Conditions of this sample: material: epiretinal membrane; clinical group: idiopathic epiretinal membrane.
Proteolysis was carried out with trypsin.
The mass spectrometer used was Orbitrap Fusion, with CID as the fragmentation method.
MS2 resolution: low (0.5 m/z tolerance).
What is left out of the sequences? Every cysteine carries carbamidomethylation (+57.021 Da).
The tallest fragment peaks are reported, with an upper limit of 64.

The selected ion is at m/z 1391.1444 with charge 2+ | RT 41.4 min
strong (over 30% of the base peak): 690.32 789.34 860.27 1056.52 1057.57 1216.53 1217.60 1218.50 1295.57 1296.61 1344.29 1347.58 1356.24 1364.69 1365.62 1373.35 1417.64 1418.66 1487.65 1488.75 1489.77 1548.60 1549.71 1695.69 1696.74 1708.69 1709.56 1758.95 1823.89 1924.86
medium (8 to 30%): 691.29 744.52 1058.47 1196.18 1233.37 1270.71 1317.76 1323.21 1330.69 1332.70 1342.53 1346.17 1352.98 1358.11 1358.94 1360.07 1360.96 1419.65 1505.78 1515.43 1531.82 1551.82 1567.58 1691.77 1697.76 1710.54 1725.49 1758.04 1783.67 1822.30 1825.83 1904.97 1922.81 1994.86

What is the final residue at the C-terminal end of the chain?
R, arginine.

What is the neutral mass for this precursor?
First m/z − 1.00728, then × 2: 2780.274 Da.

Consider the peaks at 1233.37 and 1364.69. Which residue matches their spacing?
It works out to 131.32, which fits methionine (M) (residue mass 131.04).

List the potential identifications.
QIIDEEETQFMSNCPVAVTESTPR, probability 99%

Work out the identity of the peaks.
| m/z | ion |
|---|---|
| 690.32 | y6 |
| 1417.64 | y13 |
| 1216.53 | y11 |
| 1056.52 | y10 |
| 1057.57 | y10+i |
| 1418.66 | y13+i |
| 1696.74 | y15+i |
| 1217.60 | y11+i |
| 1695.69 | y15 |
| 860.27 | y8 |
| 1548.60 | y14 |
| 1364.69 | b11 |
| 1365.62 | b11+i |
| 789.34 | y7 |
| 1549.71 | y14+i |
| 1347.58 | b11-NH3 |
| 1924.86 | y17 |
| 1823.89 | y16 |
| 1330.69 | y12 |
| 1233.37 | b10 |
| 691.29 | y6+i |
| 1270.71 | y22²⁺ |

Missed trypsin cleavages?
Zero.

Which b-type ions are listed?
b10 and b11.

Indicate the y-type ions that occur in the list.
y6, y7, y8, y10, y11, y12, y13, y14, y15, y16, y17 and y22.